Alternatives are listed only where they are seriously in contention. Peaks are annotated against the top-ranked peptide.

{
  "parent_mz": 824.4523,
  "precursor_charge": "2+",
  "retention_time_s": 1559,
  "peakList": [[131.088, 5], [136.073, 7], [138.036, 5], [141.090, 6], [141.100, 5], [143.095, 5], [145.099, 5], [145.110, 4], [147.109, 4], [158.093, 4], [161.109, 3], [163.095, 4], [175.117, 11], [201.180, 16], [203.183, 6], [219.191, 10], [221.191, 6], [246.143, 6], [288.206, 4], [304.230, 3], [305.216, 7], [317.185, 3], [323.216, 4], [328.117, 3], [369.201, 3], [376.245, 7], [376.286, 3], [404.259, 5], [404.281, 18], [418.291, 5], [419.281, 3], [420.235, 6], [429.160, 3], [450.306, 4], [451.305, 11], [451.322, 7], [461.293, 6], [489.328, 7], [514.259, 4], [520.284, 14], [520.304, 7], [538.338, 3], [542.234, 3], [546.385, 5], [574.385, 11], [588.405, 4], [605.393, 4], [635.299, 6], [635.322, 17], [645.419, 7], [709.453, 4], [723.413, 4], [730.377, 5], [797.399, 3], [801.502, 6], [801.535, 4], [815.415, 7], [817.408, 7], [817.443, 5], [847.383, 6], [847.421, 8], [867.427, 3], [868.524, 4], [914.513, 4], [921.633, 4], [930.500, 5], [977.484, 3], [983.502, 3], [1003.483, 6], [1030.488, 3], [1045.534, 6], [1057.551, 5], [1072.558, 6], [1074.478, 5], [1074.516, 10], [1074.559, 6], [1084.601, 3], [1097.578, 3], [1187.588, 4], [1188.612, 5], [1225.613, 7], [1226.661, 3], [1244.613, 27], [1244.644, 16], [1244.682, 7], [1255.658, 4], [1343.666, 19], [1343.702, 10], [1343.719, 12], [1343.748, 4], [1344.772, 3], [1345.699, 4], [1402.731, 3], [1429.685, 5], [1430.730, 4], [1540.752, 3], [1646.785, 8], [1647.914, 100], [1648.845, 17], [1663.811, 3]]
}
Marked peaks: 175.12: y(1); 520.28: y(4); 635.32: y(5); 847.38: y(7); 1003.48: y(9); 1074.52: y(10); 1187.59: y(11); 1244.64: y(12); 404.28: b(1); 461.29: b(2); 574.39: b(3); 645.42: b(4); 801.50: b(6); 158.09: y(1)-NH3; 376.29: a(1); 546.39: a(3)
Peptide matches:
1. (+304.21)-VGIAGVPDDTLMR - 99%
Mods: an iTRAQ 8-plex tag on the N-terminus
Formula: C64[13C]7H122N19[15N]O22S
Theoretical neutral mass: 1646.8968 Da
Matched intensity: 20%
Bond coverage: 8 of 12
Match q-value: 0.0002
Species: Arachis hypogaea
Order not fixed by the main ion series: G5-V6, P7-D8, T10-M12

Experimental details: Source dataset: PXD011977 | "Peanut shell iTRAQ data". Sample source (organism): Arachis hypogaea. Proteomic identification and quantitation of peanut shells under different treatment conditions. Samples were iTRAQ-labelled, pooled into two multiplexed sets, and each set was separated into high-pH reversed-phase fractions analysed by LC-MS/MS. Sample details: run type: fraction series; material: shell; extract: high-pH reversed-phase peptide fraction; itraq channels: mixed treatment conditions. Enzyme: trypsin. Spectrometer: TripleTOF 5600.